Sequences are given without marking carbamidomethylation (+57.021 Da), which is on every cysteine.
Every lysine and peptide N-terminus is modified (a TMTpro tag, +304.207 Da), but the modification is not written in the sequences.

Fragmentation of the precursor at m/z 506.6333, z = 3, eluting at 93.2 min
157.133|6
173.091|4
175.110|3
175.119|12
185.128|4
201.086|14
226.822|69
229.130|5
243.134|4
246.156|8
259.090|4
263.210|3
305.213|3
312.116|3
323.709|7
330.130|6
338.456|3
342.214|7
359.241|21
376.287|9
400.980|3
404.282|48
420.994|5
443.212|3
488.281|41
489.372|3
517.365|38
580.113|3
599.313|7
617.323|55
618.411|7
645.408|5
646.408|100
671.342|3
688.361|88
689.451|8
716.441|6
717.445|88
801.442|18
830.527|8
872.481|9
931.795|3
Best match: VLEALAEELAR - 0.99
Formula: C61[13C]7H117N15[15N]2O21; Calculated mass: 1516.8785 Da; Error: -0.3 ppm; Intensity explained: 85%; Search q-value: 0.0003; Protein: Ribonuclease G (cafA, Q6MGS1); Species: Bdellovibrio bacteriovorus; Measured neutral mass: 1516.878 Da
Annotation:
mz,ion
175.119,y1 +R
246.156,y2 +A
359.241,y3 +L
488.281,y4 +E
617.323,y5 +E
688.361,y6 +A
801.442,y7 +L
872.481,y8 +A
404.282,b1 +V
517.365,b2 +L
646.408,b3 +E
717.445,b4 +A
830.527,b5 +L
229.130,y2-17
342.214,y3-17
599.313,y5-18
376.287,a1
489.372,a2
618.411,a3
689.451,a4
157.133,int(AL-28)
173.091,int(EA-28)
185.128,int(AL)
201.086,int(EA)
243.134,int(LE)
259.090,int(EE)
312.116,int(AEE-18)
330.130,int(AEE)
443.212,int(LAEE)
305.213,whole tag

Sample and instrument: Organism(s): Bdellovibrio bacteriovorus HD100. Digested with trypsin. Spectra from Orbitrap Fusion Lumos.